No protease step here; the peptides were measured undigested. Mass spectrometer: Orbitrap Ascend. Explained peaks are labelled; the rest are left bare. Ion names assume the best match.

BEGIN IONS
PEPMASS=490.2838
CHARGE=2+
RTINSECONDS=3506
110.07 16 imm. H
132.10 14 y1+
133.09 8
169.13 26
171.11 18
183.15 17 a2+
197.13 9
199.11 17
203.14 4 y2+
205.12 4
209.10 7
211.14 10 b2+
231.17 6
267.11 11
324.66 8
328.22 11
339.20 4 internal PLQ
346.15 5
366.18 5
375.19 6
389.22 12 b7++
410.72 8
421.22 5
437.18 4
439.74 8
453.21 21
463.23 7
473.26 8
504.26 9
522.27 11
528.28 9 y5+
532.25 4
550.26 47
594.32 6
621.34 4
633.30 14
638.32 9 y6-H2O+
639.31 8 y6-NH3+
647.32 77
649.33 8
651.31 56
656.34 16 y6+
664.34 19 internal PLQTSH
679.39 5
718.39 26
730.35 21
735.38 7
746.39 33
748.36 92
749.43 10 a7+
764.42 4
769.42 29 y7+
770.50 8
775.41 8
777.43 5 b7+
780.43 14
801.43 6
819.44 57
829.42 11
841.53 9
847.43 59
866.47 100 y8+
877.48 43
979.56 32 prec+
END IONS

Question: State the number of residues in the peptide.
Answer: A total of 9 residues.

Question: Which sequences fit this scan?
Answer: {"LPLQTSHAL": "near certain"}
Probable second peptide in the scan: TPSVHEPVL/2 at m/z 489.77, with b2+ 199.11, y2+ 231.17, y3+ 328.22, b5+ 522.27, y5+ 594.32, b6+ 651.31, b7+ 748.36, y7+ 780.43, b8+ 847.43, y8+ 877.48